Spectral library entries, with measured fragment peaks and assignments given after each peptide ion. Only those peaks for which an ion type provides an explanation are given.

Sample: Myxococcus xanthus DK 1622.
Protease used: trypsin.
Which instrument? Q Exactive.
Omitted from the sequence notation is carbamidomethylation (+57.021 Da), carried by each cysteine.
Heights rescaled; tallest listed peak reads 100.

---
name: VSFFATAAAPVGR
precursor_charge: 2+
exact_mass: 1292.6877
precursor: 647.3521
productMz: [120.081,145.097,159.113,169.097,173.092,175.119,187.108,197.129,207.113,219.113,235.107,267.149,295.143,316.165,334.175,364.165,382.175,398.229,411.236,428.262,453.213,499.298,570.336,641.372,742.420,795.451,813.457,960.525,1107.596]
i: [100,9,6,5,5,15,13,4,7,5,10,17,10,33,9,4,11,5,8,28,5,24,45,34,59,6,52,26,6]
ion: ["immonium F","internal-AT-CO","a2","b2-H2O","internal-AT","y1","b2","internal-PV","internal-SF-CO","internal-FA","internal-SF","internal-FF-CO","internal-FF","b3-H2O","b3","internal-SFF-H2O","internal-SFF","y9-H2O^2","y4-NH3","y4","internal-SFFA","y5","y6","y7","y8","y9-H2O","y9","y10","y11"]
Reliability: 0.99

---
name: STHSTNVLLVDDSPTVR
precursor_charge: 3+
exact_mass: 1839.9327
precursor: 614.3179
productMz: [175.119,183.113,201.123,228.134,364.172,420.716,472.288,559.320,628.267,674.347,699.343,709.324,727.336,789.373,840.420,888.441,953.504,1001.525]
i: [22,10,13,13,13,11,27,76,27,48,10,10,94,100,58,72,19,41]
ion: ["y1","internal-TV-H2O","internal-TV","y4-NH3^2","b7^2","b8^2","y4","y5","b6","y6","a7","b7-H2O","b7","y7","b8","y8","b9","y9"]
Reliability: 0.99

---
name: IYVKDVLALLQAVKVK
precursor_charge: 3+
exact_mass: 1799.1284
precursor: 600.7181
productMz: [129.102,130.086,136.076,143.118,147.113,157.134,171.113,185.129,185.165,213.160,228.169,246.182,249.160,277.155,374.276,544.381,640.409,655.416,672.446,785.523,831.500,902.535,1015.620]
i: [100,12,57,26,34,14,7,8,9,9,22,12,43,23,26,50,8,34,54,33,10,54,14]
ion: ["y1-H2O","y1-NH3","immonium Y","internal-AV-CO","y1","internal-LA-CO","internal-AV","internal-LA","internal-VL-CO","internal-VL","y2-H2O","y2","a2","b2","y3","y5","y12-NH3^2","y6-NH3","y6","y7","b7","b8","b9"]
Reliability: 0.99

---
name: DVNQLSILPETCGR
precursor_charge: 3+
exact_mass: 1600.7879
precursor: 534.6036
productMz: [175.119,187.108,199.108,201.123,215.101,227.103,243.109,351.156,356.192,360.161,392.171,457.202,493.217,570.287,604.253,622.263,639.309,657.322,719.314,752.392,832.400]
i: [18,33,12,5,7,10,22,9,8,41,5,9,25,8,5,21,15,5,100,7,6]
ion: ["y1","a2","internal-PE-CO","internal-LS","b2","internal-PE","internal-NQ","y6-H2O^2","internal-NQL","y6^2","y3","b4","y4","b5","y5-H2O","y5","b6-H2O","b6","y6","b7-H2O","y7"]
Reliability: 0.99